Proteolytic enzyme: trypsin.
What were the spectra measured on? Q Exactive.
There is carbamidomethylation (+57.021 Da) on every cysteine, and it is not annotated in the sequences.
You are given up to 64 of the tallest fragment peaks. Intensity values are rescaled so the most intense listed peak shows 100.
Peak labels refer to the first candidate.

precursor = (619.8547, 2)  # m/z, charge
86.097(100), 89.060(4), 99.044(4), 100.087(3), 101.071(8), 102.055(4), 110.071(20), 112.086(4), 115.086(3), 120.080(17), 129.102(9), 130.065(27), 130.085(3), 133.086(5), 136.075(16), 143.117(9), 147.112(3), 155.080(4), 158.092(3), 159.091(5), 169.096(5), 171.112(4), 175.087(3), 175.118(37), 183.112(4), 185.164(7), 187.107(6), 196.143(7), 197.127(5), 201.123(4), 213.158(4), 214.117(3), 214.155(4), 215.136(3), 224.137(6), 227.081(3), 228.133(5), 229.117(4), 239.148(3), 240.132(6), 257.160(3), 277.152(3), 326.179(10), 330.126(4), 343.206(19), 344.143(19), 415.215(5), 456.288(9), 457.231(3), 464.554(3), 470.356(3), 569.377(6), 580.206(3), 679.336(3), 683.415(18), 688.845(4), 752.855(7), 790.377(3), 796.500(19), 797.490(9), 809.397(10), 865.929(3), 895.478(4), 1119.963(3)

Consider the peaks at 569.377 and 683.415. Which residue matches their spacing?
Gap 114.038: asparagine (N), residue mass 114.043.

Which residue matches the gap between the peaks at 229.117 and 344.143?
The gap amounts to 115.026; the matching residue is aspartate (D) at residue mass 115.027.

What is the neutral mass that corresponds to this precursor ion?
Computed: 1237.695 Da. Method: (m/z − 1.00728) × 2.

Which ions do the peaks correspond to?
{"Imm-L/I": 86.097, "Imm-R-NH3": 112.086, "y1-NH3+": 158.092, "internal PA": 169.096, "y1+": 175.118, "internal VL-CO": 185.164, "a2+": 201.123, "internal VL": 213.158, "internal LN": 228.133, "b2+": 229.117, "y3-NH3+": 326.179, "internal DDV": 330.126, "y3+": 343.206, "b3+": 344.143, "y4+": 456.288, "y5+": 569.377, "y6+": 683.415, "y7+": 796.500}

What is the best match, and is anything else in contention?
1. LDDVLNLIPAR	0.99